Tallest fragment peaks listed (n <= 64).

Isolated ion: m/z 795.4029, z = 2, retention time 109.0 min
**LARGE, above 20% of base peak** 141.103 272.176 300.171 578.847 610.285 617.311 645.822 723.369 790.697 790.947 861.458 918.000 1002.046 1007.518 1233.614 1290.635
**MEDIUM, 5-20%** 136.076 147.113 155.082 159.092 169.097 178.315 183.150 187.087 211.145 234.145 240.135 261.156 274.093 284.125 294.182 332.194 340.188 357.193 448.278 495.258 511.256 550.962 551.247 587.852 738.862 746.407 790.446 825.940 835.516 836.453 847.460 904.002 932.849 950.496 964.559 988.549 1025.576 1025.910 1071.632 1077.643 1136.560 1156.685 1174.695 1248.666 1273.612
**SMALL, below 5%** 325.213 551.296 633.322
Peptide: LWGPEGNILDYANK
Reliability: 99%
Close rivals: n/a
Formula: C73H108N18O22
Calculated monoisotopic mass: 1588.7886 Da
Error: +1.7 ppm
Intensity explained: 48%
Source protein: Alpha-N-acetylglucosaminidase (NAGLU, P54802)
Measured neutral mass: 1588.791 Da
Order taken from the database: none
Peak assignments: {"136.076": "imm. Y", "147.113": "y(1)", "155.082": "int. GP", "159.092": "imm. W", "261.156": "y(2)", "272.176": "a(2)", "284.125": "int. GPE", "300.171": "b(2)", "332.194": "y(3)", "357.193": "b(3)", "495.258": "y(4)", "511.256": "int. PEGNI", "610.285": "y(5)", "617.311": "y(11)(2+)", "645.822": "y(12)(2+)", "723.369": "y(6)", "738.862": "y(13)(2+)", "836.453": "y(7)", "950.496": "y(8)", "1007.518": "y(9)", "1136.560": "y(10)", "1233.614": "y(11)", "1273.612": "y(12)-NH3", "1290.635": "y(12)"}

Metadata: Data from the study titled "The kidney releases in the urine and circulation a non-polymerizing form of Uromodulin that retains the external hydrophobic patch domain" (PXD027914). The sample was obtained from Homo sapiens. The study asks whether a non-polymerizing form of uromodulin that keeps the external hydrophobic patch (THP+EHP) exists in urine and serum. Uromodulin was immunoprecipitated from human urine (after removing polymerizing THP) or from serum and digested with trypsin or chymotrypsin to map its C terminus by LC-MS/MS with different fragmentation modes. The sample: method: Orbitrap Fusion Lumos, trypsin digest, EThcD. The digestion used trypsin. Method used for fragmentation: HCD.